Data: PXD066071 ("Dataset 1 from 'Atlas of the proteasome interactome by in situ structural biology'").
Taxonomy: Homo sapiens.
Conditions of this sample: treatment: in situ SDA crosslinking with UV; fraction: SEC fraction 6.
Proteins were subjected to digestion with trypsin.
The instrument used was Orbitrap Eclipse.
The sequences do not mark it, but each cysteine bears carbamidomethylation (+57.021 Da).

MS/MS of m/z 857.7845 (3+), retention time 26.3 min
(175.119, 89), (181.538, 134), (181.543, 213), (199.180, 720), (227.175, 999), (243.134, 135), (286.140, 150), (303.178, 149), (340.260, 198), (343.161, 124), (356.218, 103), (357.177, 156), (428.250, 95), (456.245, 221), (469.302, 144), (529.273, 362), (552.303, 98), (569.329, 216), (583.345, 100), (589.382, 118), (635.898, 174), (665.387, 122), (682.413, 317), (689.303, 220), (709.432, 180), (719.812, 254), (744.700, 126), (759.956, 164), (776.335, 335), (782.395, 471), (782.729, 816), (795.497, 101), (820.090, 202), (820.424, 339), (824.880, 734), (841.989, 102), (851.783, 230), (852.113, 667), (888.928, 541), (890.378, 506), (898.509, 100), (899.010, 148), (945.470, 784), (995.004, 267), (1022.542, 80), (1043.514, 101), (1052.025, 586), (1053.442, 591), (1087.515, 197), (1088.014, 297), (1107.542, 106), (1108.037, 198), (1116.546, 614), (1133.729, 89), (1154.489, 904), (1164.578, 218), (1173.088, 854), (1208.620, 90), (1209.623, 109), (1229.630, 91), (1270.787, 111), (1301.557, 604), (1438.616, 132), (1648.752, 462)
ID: ILLENVLKPLHFTYNSCPEGAR, 0.99
Modified residues: only the fixed ones | Formula: C116H183N31O33S | Error: +0.1 ppm | Explained intensity: 90% | Backbone bonds with an ion: 18 of 21 | Protein match: Ubiquitin-protein ligase E3C (UBE3C, Q15386) | Protein positions: 236-257 | Taxon: Homo sapiens | Residues whose order the peaks leave open: P9-L10, P18-E19, G20-A21
Fragment ions:
175.119	y1
303.178	y3
529.273	y5
689.303	y6
776.335	y7
890.378	y8
1053.442	y9
1154.489	y10
1301.557	y11
1438.616	y12
719.812	y12++
1648.752	y14
824.880	y14++
888.928	y15++
945.470	y16++
995.004	y17++
1052.025	y18++
1116.546	y19++
744.700	y19+++
1173.088	y20++
782.395	y20+++
1229.630	y21++
820.090	y21+++
227.175	b2
340.260	b3
469.302	b4
583.345	b5
682.413	b6
795.497	b7
1133.729	b10
1270.787	b11
635.898	b11++
709.432	b12++
759.956	b13++
898.509	b15++
1043.514	y18-NH3++
1107.542	y19-H2O++
1108.037	y19-NH3++
1164.578	y20-NH3++
665.387	b6-NH3
199.180	a2
851.783	prec-H2O+++
852.113	prec-NH3+++
243.134	LE internal
343.161	ENV internal
356.218	LLE internal
357.177	LEN internal
456.245	LENV internal
782.729	y20+++ iso1
820.424	y21+++ iso1
899.010	b15++ iso1